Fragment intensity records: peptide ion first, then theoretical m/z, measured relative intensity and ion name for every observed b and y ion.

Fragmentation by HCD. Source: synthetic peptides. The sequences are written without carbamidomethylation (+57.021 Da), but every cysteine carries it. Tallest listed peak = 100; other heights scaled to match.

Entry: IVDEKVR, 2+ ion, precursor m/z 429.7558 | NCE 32
mz=175.1190 | I=9 | annotation=y(1)
mz=213.1598 | I=8 | annotation=b(2)
mz=266.1661 | I=4 | annotation=y(4)^2
mz=274.1874 | I=4 | annotation=y(2)
mz=323.6796 | I=5 | annotation=y(5)^2
mz=373.2138 | I=17 | annotation=y(6)^2
mz=402.2823 | I=9 | annotation=y(3)
mz=531.3250 | I=24 | annotation=y(4)
mz=646.3519 | I=100 | annotation=y(5)
mz=745.4203 | I=42 | annotation=y(6)

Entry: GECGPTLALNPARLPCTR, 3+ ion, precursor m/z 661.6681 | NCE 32
mz=175.1190 | I=3 | annotation=y(1)
mz=187.0713 | I=14 | annotation=b(2)
mz=347.1020 | I=10 | annotation=b(3)
mz=404.1234 | I=4 | annotation=b(4)
mz=485.7662 | I=7 | annotation=y(8)^2
mz=533.2501 | I=3 | annotation=y(4)
mz=542.7877 | I=8 | annotation=y(9)^2
mz=599.3297 | I=17 | annotation=y(10)^2
mz=634.8483 | I=54 | annotation=y(11)^2
mz=646.3341 | I=2 | annotation=y(5)
mz=691.3903 | I=29 | annotation=y(12)^2
mz=741.9141 | I=18 | annotation=y(13)^2
mz=790.4405 | I=88 | annotation=y(14)^2
mz=818.9512 | I=100 | annotation=y(15)^2
mz=898.9666 | I=41 | annotation=y(16)^2

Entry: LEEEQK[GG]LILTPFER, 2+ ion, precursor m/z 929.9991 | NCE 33
mz=175.1190 | I=16 | annotation=y(1)
mz=243.1339 | I=19 | annotation=b(2)
mz=304.1616 | I=4 | annotation=y(2)
mz=372.1765 | I=10 | annotation=b(3)
mz=501.2191 | I=14 | annotation=b(4)
mz=548.2827 | I=85 | annotation=y(4)
mz=629.2777 | I=9 | annotation=b(5)
mz=649.3304 | I=69 | annotation=y(5)
mz=762.4145 | I=86 | annotation=y(6)
mz=871.4156 | I=16 | annotation=b(6)
mz=873.4570 | I=10 | annotation=y(13)^2
mz=875.4985 | I=88 | annotation=y(7)
mz=984.4996 | I=12 | annotation=b(7)
mz=988.5826 | I=100 | annotation=y(8)
mz=1097.5837 | I=7 | annotation=b(8)
mz=1230.7205 | I=42 | annotation=y(9)
mz=1358.7791 | I=16 | annotation=y(10)
mz=1487.8217 | I=6 | annotation=y(11)
mz=1616.8643 | I=4 | annotation=y(12)

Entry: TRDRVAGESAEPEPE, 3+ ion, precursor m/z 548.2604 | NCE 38
mz=148.0604 | I=7 | annotation=y(1)
mz=245.1132 | I=100 | annotation=y(2)
mz=258.1561 | I=1 | annotation=b(2)
mz=373.1830 | I=5 | annotation=b(3)
mz=443.2305 | I=7 | annotation=b(8)^2
mz=486.7465 | I=6 | annotation=b(9)^2
mz=522.2651 | I=10 | annotation=b(10)^2
mz=586.7864 | I=55 | annotation=b(11)^2
mz=635.3127 | I=17 | annotation=b(12)^2
mz=699.8340 | I=40 | annotation=b(13)^2
mz=1172.5654 | I=2 | annotation=b(11)

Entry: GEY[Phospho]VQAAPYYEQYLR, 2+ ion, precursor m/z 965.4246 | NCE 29
mz=175.1190 | I=5 | annotation=y(1)
mz=187.0713 | I=3 | annotation=b(2)
mz=430.1010 | I=40 | annotation=b(3)
mz=451.2664 | I=1 | annotation=y(3)
mz=529.1694 | I=12 | annotation=b(4)
mz=579.3250 | I=3 | annotation=y(4)
mz=657.2280 | I=4 | annotation=b(5)
mz=708.3675 | I=4 | annotation=y(5)
mz=728.2651 | I=9 | annotation=b(6)
mz=799.3022 | I=10 | annotation=b(7)
mz=871.4308 | I=5 | annotation=y(6)
mz=1034.4941 | I=1 | annotation=y(7)
mz=1131.5470 | I=100 | annotation=y(8)
mz=1202.5841 | I=41 | annotation=y(9)
mz=1273.6212 | I=30 | annotation=y(10)
mz=1401.6797 | I=20 | annotation=y(11)
mz=1500.7482 | I=5 | annotation=y(12)

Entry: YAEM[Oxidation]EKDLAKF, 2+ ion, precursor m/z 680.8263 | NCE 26
mz=166.0863 | I=8 | annotation=y(1)
mz=235.1077 | I=26 | annotation=b(2)
mz=294.1812 | I=38 | annotation=y(2)
mz=364.1503 | I=10 | annotation=b(3)
mz=365.2183 | I=10 | annotation=y(3)
mz=478.3024 | I=15 | annotation=y(4)
mz=499.2548 | I=5 | annotation=y(8)^2
mz=563.7761 | I=27 | annotation=y(9)^2
mz=598.2868 | I=53 | annotation=b(10)^2
mz=599.2946 | I=17 | annotation=y(10)^2
mz=640.2283 | I=7 | annotation=b(5)
mz=721.4243 | I=7 | annotation=y(6)
mz=883.3502 | I=17 | annotation=b(7)
mz=996.4343 | I=23 | annotation=b(8)
mz=997.5023 | I=14 | annotation=y(8)
mz=1067.4714 | I=100 | annotation=b(9)
mz=1126.5449 | I=14 | annotation=y(9)

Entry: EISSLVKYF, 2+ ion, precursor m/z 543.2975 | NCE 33
mz=166.0863 | I=77 | annotation=y(1)
mz=243.1339 | I=31 | annotation=b(2)
mz=329.1496 | I=36 | annotation=y(2)
mz=335.2021 | I=4 | annotation=y(5)^2
mz=417.1980 | I=4 | annotation=b(4)
mz=457.2445 | I=100 | annotation=y(3)
mz=530.2820 | I=3 | annotation=b(5)
mz=556.3130 | I=52 | annotation=y(4)
mz=669.3970 | I=25 | annotation=y(5)
mz=756.4291 | I=19 | annotation=y(6)
mz=757.4454 | I=7 | annotation=b(7)
mz=843.4611 | I=57 | annotation=y(7)
mz=920.5088 | I=4 | annotation=b(8)